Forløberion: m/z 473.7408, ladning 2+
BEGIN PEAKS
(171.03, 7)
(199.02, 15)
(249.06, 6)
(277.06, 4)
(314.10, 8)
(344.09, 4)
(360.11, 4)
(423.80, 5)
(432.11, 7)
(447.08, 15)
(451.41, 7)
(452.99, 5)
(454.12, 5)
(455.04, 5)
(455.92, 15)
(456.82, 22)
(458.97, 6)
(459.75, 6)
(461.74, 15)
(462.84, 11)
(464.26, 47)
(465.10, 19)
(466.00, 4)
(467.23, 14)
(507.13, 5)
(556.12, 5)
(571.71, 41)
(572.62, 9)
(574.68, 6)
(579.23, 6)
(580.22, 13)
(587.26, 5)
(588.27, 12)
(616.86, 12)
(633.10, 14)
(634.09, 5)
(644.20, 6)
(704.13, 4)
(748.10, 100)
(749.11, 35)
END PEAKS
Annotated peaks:
360.11  y3 +NAR
447.08  y4 +S
633.10  y5 +W
748.10  y6 +D
199.02  b2 +VV
314.10  b3 +D
587.26  b5 +WS
171.03  a2
464.26  precursor-H2O++
634.09  y5 13C
749.11  y6 13C
Sequence: VVDWSNAR (confidence 99%)
Molecular formula: C41H63N13O13; Calculated monoisotopic mass: 945.4668 Da; Precursor mass error: +0.2 ppm; Explained intensity: 48%; Bond coverage: 4 of 7; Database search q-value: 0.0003; Protein: Acetyl-CoA carboxylase (KP509_39G027900, A0A8T2Q013)

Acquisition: Sample species: Ceratopteris richardii. Frozen fronds powdered, extracted in Tris/NaCl/NP40 buffer, fractionated by SEC (BioSep SEC-s4000), SP3 bead digestion with trypsin, C18 desalting, Orbitrap Fusion data-dependent CID, 75 min gradient. The sample: run type: fraction series; material: frond extract; extract: native extract, size exclusion chromatography. Protein digestion was performed with trypsin. Run on Orbitrap Fusion. Fragment m/z values are accurate only to about 0.5.